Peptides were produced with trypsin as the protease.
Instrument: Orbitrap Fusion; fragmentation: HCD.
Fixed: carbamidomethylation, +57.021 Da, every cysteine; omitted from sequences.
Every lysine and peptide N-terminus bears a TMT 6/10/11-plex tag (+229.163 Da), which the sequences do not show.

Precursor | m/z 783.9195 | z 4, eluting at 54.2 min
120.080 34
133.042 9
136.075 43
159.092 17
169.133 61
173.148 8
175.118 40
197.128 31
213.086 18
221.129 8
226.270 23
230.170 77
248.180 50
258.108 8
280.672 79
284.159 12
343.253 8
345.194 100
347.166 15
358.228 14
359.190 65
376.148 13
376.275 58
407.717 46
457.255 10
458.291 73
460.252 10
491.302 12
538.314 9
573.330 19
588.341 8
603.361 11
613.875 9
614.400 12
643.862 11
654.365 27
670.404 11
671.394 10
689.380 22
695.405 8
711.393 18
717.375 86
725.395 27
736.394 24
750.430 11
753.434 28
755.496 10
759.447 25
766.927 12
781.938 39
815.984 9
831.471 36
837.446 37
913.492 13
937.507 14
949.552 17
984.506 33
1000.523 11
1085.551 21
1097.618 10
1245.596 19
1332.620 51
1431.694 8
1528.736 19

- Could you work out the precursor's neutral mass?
  3131.649 Da, the result of (m/z minus 1.00728) times 4.

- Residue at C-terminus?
  The residue is lysine (K).

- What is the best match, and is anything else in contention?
  MDLEKPNYIVPDYM[+15.9949]PVVYDK
Confidence: 0.98

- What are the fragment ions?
  - 376.275: y1
- 491.302: y2
- 654.365: y3
- 753.434: y4
- 949.552: y6
- 538.314: b5 2+
- 643.862: b7 2+
- 725.395: b8 2+
- 781.938: b9 2+
- 831.471: b10 2+
- 937.507: b12 2+
- 376.148: internal-PDY
- 136.075: imm(Y)
- 230.170: intact tag

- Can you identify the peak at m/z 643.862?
  That peak, m/z 643.862, is b7 2+: the first 7 residues (MDLEKPN), charge 2+.

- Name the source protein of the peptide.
  Cytoplasmic dynein 1 heavy chain 1 (DYNC1H1, Q14204), residues 3113 to 3132.